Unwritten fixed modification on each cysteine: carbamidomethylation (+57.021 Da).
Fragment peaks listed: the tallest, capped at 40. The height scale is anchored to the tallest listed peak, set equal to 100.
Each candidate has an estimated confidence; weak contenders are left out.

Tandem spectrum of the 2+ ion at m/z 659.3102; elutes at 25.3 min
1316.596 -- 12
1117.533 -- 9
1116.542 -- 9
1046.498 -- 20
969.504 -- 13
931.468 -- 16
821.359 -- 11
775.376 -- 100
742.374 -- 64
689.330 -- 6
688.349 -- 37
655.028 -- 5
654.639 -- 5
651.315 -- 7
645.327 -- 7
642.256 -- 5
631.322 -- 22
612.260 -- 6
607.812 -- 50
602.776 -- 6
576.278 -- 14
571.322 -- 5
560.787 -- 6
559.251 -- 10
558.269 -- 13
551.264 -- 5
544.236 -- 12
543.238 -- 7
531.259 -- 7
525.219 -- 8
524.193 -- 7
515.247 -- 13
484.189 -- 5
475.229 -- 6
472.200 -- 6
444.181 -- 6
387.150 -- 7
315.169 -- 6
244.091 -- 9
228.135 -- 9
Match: AEAN(deam)GVSGPMLDR (very strong, 99%)
Modifications: deamidation on N4; Formula: C53H88N16O21S; Calculated monoisotopic mass: 1316.6031 Da; Share of listed intensity explained: 44%; Cleavages seen: 7 of 12; Organism: Caulobacter vibrioides; Measured neutral mass: 1316.606 Da
Identified fragments: 631.32 (y5), 688.35 (y6 +G), 775.38 (y7 +S), 931.47 (y9 +GV), 1046.50 (y10 +N(deam)), 1117.53 (y11 +A), 387.15 (b4), 444.18 (b5 +G), 543.24 (b6 +V), 515.25 (y10-NH3 2+), 612.26 (b7-H2O), 244.09 (int AN(deam)G)

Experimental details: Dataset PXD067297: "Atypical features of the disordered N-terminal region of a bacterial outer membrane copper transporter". organism=Caulobacter vibrioides NA1000. Recorded for this sample: strain: NA1000; medium: PYE. Digestion enzyme: trypsin. Note that the instrument was timsTOF Pro.